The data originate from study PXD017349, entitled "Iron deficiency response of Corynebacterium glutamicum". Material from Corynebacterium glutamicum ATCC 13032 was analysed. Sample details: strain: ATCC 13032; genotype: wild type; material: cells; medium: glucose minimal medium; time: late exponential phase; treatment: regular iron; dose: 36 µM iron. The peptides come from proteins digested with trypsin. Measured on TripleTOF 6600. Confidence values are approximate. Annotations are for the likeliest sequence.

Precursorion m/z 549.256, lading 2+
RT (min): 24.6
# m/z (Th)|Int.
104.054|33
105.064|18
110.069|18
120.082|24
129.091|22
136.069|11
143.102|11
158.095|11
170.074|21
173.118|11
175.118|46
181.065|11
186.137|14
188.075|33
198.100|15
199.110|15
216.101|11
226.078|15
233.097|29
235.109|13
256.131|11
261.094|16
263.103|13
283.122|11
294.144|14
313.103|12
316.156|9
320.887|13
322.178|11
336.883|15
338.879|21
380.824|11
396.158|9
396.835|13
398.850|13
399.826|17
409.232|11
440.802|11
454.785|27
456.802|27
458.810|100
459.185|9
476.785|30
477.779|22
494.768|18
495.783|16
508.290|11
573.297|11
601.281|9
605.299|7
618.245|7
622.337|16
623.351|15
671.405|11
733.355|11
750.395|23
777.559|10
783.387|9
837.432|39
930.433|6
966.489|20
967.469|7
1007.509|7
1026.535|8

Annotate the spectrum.
175.118: y1 +R
508.290: y4 +VSF
622.337: y5 +N
750.395: y6 +Q
837.432: y7 +S
966.489: y8 +E
261.094: b2 +ME
158.095: y1-NH3
605.299: y5-NH3
733.355: y6-NH3
233.097: a2
459.185: int(ESQN)
104.054: imm. M
120.082: imm. F

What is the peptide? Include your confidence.
MESQNVSFR, probability 99%